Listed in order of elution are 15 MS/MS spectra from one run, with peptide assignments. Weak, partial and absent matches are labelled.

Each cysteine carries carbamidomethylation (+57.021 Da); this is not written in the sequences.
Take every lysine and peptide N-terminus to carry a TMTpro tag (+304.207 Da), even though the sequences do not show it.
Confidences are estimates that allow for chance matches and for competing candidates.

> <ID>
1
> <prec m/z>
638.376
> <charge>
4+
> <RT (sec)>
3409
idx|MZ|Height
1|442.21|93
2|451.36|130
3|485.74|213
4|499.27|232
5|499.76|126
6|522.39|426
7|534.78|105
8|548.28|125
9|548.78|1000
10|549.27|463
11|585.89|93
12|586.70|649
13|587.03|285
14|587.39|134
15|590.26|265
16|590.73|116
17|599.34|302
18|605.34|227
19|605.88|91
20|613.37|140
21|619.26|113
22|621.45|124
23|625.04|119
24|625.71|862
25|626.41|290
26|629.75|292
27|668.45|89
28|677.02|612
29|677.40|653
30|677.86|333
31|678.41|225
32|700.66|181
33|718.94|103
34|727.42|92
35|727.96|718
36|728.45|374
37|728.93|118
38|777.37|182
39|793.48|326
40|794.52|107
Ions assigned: y1 +K (451.36); y2 +A (522.39); y3 +V (621.45); y5 +DG (793.48); y9(2+) (727.96); b7(2+) (499.27); b8(2+) +V (548.78); b9(2+) +T (599.34); y8(2+) or b15(3+) (677.40); y5 13C (794.52)
Assignment: HVGDLGNVTAGKDGVAK
Assignment confidence: 99%
Lower-ranked matches: nothing close
Formula: C93[13C]21H191N25[15N]6O33 | Observed mass: 2549.475 Da

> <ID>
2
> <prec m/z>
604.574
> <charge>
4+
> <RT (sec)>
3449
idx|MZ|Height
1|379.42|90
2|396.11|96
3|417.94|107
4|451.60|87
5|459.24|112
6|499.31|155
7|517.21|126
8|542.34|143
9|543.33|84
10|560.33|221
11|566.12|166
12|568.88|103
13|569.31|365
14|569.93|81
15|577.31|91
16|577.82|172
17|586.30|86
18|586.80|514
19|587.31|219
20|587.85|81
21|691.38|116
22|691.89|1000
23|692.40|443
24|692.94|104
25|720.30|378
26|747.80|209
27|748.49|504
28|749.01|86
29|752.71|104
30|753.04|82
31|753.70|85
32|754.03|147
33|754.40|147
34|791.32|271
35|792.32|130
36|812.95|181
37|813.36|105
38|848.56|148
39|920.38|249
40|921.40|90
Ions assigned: y3 +FHR (459.24); y4 +T (560.33); y5 +C (720.30); y6 +A (791.32); y7 +E (920.38); y8(2+) +L (517.21); b5(2+) (586.80); b7(2+) +PL (691.89); b8(2+) +L (748.49); b9(2+) +E (812.95); b10(2+) +A (848.56); y6 13C (792.32); y7 13C (921.40)
Assignment: KCSTSPLLEACTFHR
Assignment confidence: 99%
Lower-ranked matches: nothing close
Formula: C92[13C]14H173N25[15N]4O30S2 | Observed mass: 2414.267 Da

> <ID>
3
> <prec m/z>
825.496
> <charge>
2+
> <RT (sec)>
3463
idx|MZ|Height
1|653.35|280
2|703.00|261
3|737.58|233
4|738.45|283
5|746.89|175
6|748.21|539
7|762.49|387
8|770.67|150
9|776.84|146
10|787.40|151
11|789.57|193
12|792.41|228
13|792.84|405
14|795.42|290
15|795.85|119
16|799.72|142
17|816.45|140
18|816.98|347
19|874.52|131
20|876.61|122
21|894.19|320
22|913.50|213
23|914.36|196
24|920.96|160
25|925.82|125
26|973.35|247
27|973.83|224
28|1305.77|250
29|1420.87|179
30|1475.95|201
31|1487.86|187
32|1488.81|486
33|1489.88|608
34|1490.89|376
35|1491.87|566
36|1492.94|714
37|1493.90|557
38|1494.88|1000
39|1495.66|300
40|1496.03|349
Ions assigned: y7 (913.50); b1 +K (737.58); b5 (1305.77); b6(2+) +V (703.00); b7 +A (1475.95); b7(2+) (738.45); parent-18(2+) (816.98)
Assignment: KYLYEVAR
Assignment confidence: 90%
Lower-ranked matches: nothing close
Formula: C65[13C]14H126N14[15N]4O19 | Observed mass: 1648.977 Da

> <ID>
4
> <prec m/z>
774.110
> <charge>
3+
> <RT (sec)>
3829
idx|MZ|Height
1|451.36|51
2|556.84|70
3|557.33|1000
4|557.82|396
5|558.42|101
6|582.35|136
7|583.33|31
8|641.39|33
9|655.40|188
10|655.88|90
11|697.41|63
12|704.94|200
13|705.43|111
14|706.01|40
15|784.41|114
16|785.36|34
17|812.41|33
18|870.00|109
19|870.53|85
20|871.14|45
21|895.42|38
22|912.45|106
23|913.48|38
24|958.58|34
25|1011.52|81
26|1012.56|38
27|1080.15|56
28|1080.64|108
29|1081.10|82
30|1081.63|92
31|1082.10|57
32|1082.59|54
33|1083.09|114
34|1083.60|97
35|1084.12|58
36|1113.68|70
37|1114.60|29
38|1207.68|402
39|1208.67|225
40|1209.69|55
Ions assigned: y1 +K (451.36); y2 +M (582.35); y3 +D (697.41); y4 +S (784.41); y5 +Q (912.45); y6 +V (1011.52); y8 +PV (1207.68); b4 (1113.68); b4(2+) (557.33); b6(2+) +PV (655.40); b7(2+) +V (704.94); b9(2+) +QS (812.41); b10(2+) +D (870.00); y5-17 (895.42); y2 13C (583.33); y4 13C (785.36); y5 13C (913.48); y6 13C (1012.56); b4 13C (1114.60); y8 13C (1208.67)
Assignment: KFNDPVVQSDMK
Assignment confidence: 99%
Lower-ranked matches: nothing close
Formula: C85[13C]21H173N19[15N]6O29S | Observed mass: 2319.308 Da

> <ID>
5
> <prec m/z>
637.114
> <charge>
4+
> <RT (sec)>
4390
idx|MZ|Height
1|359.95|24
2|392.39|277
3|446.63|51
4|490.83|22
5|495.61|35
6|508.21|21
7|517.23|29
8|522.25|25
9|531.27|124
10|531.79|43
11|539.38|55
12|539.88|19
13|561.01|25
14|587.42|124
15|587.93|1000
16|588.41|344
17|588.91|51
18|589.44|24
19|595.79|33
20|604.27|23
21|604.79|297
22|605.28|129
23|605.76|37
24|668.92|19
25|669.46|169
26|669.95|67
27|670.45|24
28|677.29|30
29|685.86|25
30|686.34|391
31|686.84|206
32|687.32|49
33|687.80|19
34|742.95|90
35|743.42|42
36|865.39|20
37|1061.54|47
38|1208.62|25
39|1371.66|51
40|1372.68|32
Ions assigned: y3(2+) +PKK (490.83); y4(2+) +P (539.38); y5(2+) +P (587.93); y6(2+) +Y (669.46); y7(2+) +F (742.95); b5 (865.39); b7 +PV (1061.54); b7(2+) (531.27); b8 +F (1208.62); b8(2+) (604.79); b9 +Y (1371.66); b9(2+) (686.34); b7-18(2+) (522.25); b8-18(2+) (595.79); b9-18(2+) (677.29); b9 13C (1372.68)
Assignment: VCEDGPVFYPPPKK
Assignment confidence: 90%
Lower-ranked matches: nothing close
Formula: C100[13C]21H188N20[15N]6O30S | Observed mass: 2544.427 Da

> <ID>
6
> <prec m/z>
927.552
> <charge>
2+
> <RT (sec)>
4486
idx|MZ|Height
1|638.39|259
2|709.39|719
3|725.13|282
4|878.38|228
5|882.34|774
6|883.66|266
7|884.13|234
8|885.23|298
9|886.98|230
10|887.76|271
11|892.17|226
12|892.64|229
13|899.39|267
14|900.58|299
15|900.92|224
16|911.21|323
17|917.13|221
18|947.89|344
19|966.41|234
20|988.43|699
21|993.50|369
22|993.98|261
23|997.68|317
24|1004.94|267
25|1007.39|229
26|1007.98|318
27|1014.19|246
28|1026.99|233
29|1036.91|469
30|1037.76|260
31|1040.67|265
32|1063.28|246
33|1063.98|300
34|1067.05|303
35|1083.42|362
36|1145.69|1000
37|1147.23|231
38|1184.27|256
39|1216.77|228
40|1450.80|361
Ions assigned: y7 (1145.69); y8 +A (1216.77); y10 +YA (1450.80); b3 +VYA (638.39); b4 +A (709.39)
Assignment: VYAAPQLQVEK
Assignment confidence: 90%
Lower-ranked matches: nothing close
Formula: C73[13C]14H142N16[15N]4O23 | Observed mass: 1853.089 Da

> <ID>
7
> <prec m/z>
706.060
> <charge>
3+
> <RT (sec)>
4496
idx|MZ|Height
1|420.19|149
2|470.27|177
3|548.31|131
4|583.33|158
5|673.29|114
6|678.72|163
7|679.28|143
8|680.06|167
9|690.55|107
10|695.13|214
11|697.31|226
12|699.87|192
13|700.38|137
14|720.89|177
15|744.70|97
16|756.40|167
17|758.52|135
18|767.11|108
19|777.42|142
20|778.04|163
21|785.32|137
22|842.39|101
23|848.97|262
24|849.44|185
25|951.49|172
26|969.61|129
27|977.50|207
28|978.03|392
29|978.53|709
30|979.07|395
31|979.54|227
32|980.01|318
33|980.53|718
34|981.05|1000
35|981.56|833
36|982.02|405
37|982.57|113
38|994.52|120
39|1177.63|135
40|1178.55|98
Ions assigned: y8 (951.49); y10 +PE (1177.63); y12(2+) +KS (848.97); b1 +D (420.19); b3(2+) +KS (470.27); b5(2+) +PE (583.33); b7(2+) +FQ (720.89); b8(2+) +L (777.42); parent-18(3+) (700.38); y10 13C (1178.55)
Assignment: DKSPEFQLFGSPR
Assignment confidence: 90%
Lower-ranked matches: nothing close
Formula: C84[13C]14H152N20[15N]4O27 | Observed mass: 2115.158 Da

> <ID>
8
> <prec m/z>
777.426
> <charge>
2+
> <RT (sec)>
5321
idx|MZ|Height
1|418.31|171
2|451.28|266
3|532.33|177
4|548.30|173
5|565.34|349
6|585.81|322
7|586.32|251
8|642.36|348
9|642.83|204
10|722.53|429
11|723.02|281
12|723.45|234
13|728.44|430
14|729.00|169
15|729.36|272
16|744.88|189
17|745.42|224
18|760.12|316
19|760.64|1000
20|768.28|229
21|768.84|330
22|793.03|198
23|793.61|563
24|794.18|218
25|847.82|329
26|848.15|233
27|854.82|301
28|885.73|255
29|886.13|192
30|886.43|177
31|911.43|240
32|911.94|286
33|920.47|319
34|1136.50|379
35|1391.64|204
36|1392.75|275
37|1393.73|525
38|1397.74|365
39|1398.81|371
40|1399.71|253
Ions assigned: y9 (1136.50); b1 +L (418.31); b2 +N (532.33); parent-18(2+) (768.84)
Assignment: LNLEAINFCR
Assignment confidence: 60%
Lower-ranked matches: nothing close
Observed mass: 1552.837 Da

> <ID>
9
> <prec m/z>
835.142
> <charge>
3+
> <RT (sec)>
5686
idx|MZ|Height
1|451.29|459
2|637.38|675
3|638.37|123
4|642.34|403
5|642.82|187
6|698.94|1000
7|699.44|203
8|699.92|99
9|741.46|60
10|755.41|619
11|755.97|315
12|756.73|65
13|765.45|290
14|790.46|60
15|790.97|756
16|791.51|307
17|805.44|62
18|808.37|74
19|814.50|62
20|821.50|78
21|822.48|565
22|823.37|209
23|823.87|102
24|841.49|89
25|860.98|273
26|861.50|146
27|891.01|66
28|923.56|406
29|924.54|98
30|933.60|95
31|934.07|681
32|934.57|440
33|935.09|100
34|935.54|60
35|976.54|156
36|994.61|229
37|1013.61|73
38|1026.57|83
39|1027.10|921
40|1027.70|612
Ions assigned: y1 +K (451.29); y2 +W (637.38); y3 +Q (765.45); y4 +G (822.48); y5 +T (923.56); y6 +A (994.61); b9(2+) (642.34); b10(2+) +L (698.94); b11(2+) +L (755.41); b12(2+) +A (790.97); b13(2+) +T (841.49); b15(2+) +GQ (934.07); b16(2+) +W (1027.10); y4-17 (805.44); y6-18 (976.54); b14-18(2+) (860.98); y2 13C (638.37); y4 13C (823.37); y5 13C (924.54)
Assignment: QHVVSVEEALLATGQWK
Assignment confidence: 99%
Lower-ranked matches: nothing close
Formula: C101[13C]14H185N25[15N]4O32 | Observed mass: 2502.404 Da

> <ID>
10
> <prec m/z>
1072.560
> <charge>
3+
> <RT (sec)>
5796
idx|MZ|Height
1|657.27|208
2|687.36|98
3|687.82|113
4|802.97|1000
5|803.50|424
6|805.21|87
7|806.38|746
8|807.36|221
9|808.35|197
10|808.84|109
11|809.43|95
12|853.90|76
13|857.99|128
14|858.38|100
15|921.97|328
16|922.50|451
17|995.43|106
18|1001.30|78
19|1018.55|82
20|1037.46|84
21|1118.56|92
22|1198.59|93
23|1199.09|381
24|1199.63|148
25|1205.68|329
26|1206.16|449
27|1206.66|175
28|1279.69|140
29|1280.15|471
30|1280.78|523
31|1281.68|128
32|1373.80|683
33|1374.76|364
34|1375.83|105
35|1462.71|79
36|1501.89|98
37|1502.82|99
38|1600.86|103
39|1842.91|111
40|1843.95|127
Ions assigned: y5 (995.43); y9 (1373.80); y9(2+) (687.82); y10 +Q (1501.89); y11 +V (1600.86); y19(2+) (1205.68); b4 (806.38); b9(2+) (657.27); b12(2+) +GFV (808.84); b13(2+) +V (857.99); b14 +Q (1842.91); b14(2+) (921.97); b4 13C (807.36); y9 13C (1374.76); y10 13C (1502.82); b14 13C (1843.95)
Assignment: WAEDPHSQGGFVVQPPALWQTEK
Assignment confidence: 90%
Lower-ranked matches: nothing close
Formula: C136[13C]14H221N33[15N]4O41 | Observed mass: 3214.658 Da

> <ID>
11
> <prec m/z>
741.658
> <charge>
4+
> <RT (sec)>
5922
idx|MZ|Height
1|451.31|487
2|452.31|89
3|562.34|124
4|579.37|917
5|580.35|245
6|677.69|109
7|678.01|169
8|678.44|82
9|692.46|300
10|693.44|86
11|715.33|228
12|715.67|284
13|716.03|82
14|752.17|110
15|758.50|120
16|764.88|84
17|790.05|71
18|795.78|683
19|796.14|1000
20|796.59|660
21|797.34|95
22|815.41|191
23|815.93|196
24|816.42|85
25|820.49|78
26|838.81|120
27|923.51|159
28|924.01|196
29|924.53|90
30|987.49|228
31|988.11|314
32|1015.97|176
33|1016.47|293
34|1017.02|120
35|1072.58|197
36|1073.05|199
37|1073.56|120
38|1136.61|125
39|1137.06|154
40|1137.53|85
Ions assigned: y1 +K (451.31); y2 +Q (579.37); y3 +L (692.46); b10(2+) (715.33); b11(2+) +V (764.88); b12(2+) +T (815.41); b16(2+) (987.49); b17(2+) +G (1016.47); b18(2+) +L (1073.05); b19(2+) +Q (1137.06); y2-17 (562.34); a4 (678.44); b14(2+) or a6 (923.51); y1 13C (452.31); y2 13C (580.35); y3 13C (693.44)
Assignment: SNTVMNELVHVTSEGAGLQLQK
Assignment confidence: 90%
Lower-ranked matches: nothing close
Formula: C115[13C]14H217N31[15N]4O41S | Observed mass: 2962.603 Da

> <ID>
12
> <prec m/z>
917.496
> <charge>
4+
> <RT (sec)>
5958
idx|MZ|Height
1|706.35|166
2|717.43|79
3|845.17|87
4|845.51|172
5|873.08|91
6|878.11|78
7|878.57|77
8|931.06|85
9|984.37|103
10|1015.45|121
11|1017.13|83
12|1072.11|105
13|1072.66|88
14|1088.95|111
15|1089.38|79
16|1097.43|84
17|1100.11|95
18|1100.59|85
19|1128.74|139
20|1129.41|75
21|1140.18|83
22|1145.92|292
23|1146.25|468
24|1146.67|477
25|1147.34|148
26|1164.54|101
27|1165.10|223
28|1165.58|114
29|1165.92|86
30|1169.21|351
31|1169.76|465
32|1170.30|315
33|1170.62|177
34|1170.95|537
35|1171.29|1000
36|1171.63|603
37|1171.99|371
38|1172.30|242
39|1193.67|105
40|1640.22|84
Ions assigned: y12(2+) (1015.45); y13(2+) +I (1072.11); y16(3+) +NYL (845.51); y18(3+) +QE (931.06); y19(3+) +C (984.37); y22(3+) +SLL (1088.95); b4 (717.43); b13(2+) (1100.11); b21(3+) (1146.25); b22(3+) +G (1165.10); y9(2+) or b9(2+) (706.35); y14(2+) or b14(2+) (1128.74)
Assignment: VSLLCQENYLIKEGEEITCKDGR
Assignment confidence: 90%
Lower-ranked matches: nothing close
Formula: C140[13C]21H267N35[15N]6O50S2 | Observed mass: 3665.955 Da

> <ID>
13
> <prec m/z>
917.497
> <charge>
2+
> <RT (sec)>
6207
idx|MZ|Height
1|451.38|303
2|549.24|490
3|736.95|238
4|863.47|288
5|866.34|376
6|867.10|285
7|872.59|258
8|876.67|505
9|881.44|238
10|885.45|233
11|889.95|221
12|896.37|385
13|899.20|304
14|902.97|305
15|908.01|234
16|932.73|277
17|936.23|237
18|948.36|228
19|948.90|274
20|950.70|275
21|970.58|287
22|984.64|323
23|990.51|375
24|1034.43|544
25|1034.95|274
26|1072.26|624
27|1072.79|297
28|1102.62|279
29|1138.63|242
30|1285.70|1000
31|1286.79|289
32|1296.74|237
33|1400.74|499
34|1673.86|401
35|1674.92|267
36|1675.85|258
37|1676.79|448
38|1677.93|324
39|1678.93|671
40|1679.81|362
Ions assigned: y8 (950.70); y10 +TS (1138.63); y11 +F (1285.70); y12 +D (1400.74); b2 +ED (549.24); b9 (1296.74); b5-18 (866.34); y11 13C (1286.79)
Assignment: EDFTSLSLVLYSR
Assignment confidence: 90%
Lower-ranked matches: nothing close
Formula: C77[13C]7H133N17[15N]2O26 | Observed mass: 1832.979 Da

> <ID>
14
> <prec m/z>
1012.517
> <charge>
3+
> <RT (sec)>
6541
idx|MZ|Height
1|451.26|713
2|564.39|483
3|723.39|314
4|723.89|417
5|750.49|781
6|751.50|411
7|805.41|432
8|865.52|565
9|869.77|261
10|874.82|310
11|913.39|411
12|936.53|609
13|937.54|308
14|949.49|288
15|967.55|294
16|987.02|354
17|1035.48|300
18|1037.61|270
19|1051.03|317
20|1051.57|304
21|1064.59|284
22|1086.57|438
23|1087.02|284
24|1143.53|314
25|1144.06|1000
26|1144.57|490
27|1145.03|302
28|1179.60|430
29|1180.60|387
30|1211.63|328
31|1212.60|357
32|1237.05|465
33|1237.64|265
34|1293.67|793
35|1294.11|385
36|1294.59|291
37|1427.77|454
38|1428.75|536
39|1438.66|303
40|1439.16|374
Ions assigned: y1 +K (451.26); y2 +L (564.39); y3 +W (750.49); y4 +D (865.52); y5 +A (936.53); y7 +FQ (1211.63); y9 +SE (1427.77); y14(2+) (1035.48); b5 (967.55); b7 +PD (1179.60); b9(2+) +EH (723.39); b12(2+) +YSE (913.39); b16(2+) (1143.53); b17(2+) +W (1237.05); b5-18 (949.49); y6 or b6 (1064.59); y3 13C (751.50); y5 13C (937.54); b7 13C (1180.60)
Assignment: VYITWPDEHYSEFQADWLK
Assignment confidence: 99%
Lower-ranked matches: nothing close
Formula: C132[13C]14H205N27[15N]4O39 | Observed mass: 3034.529 Da

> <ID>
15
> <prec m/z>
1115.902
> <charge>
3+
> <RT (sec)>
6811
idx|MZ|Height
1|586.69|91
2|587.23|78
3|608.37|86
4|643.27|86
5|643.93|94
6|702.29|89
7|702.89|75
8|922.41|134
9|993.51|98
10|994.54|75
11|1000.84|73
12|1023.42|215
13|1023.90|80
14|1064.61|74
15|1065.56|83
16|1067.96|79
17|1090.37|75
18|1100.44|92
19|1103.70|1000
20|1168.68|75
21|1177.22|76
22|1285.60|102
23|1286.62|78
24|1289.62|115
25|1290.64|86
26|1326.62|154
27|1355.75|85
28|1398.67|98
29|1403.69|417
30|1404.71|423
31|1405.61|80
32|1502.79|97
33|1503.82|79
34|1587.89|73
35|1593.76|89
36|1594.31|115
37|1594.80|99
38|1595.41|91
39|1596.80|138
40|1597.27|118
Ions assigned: y8 (1403.69); y8(2+) (702.29); y9 +V (1502.79); y19(2+) (1326.62); b3 +TSD (608.37); b9 (1285.60); b9(2+) (643.27); b10 +I (1398.67); b14(2+) (922.41); y7-17 (1289.62); b9 13C (1286.62); y7-17 13C (1290.64); y8 13C (1404.71); y9 13C (1503.82)
Assignment: TSDSQYDALIMSNLVPMYEEFRK
Assignment confidence: 90%
Lower-ranked matches: nothing close
Formula: C136[13C]14H235N31[15N]4O46S2 | Observed mass: 3344.684 Da

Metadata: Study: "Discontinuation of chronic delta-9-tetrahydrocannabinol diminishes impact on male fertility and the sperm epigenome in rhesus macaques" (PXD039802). The sample is from Macaca mulatta. Sample details: run type: fraction series; material: seminal fluid; mixed conditions: pre-THC, moderate THC, heavy THC and post-discontinuation samples plus pooled reference. Proteolysis was carried out with trypsin. Measurements were performed with Orbitrap Fusion as the instrument. Fragment m/z values are accurate only to about 0.5.